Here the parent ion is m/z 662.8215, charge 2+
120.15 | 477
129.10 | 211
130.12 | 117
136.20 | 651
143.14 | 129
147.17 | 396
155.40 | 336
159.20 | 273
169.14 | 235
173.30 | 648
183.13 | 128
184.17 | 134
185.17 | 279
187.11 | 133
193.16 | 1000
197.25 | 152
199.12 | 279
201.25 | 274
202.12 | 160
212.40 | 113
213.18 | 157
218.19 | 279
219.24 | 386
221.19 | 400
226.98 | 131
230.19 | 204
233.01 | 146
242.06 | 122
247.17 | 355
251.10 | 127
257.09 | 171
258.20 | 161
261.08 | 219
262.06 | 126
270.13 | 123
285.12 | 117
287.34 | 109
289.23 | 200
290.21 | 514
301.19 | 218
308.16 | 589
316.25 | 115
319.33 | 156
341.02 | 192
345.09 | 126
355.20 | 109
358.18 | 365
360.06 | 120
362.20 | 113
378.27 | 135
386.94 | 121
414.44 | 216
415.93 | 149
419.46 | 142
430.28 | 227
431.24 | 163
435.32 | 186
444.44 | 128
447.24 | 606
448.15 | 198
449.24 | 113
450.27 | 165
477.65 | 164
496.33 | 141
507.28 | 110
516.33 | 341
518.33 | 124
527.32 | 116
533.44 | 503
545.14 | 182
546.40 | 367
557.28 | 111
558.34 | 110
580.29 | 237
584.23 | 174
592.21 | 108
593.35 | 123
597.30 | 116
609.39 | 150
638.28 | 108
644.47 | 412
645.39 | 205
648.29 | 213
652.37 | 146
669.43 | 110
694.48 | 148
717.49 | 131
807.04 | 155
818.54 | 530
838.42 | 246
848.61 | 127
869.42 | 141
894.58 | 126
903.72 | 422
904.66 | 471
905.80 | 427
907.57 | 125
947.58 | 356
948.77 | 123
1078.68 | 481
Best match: VFMEAVDNPFR
Conf.: fairly confident
Intensity explained: 16%
Cleavages seen: 6 of 10
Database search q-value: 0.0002
Protein: Phosphatase/phosphodiesterase DR_1281 (DR_1281, Q9RUV0)
Residues: 119-129
Protein's organism: Deinococcus radiodurans
Measured neutral mass: 1323.628 Da
Order taken from the database: V1-F2, A5-V6, P9-R11
What each peak is: 120.15 is imm(F); 219.24 is a2; 247.17 is b2; 378.27 is b3; 419.46 is y3; 507.28 is b4; 533.44 is y4; 648.29 is y5; 818.54 is y7; 947.58 is y8; 948.77 is y8 isotope; 1078.68 is y9

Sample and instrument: Peptides were generated by digestion with trypsin. Fragmentation | HCD. Fragment masses are of low resolution, good to about 0.5 m/z.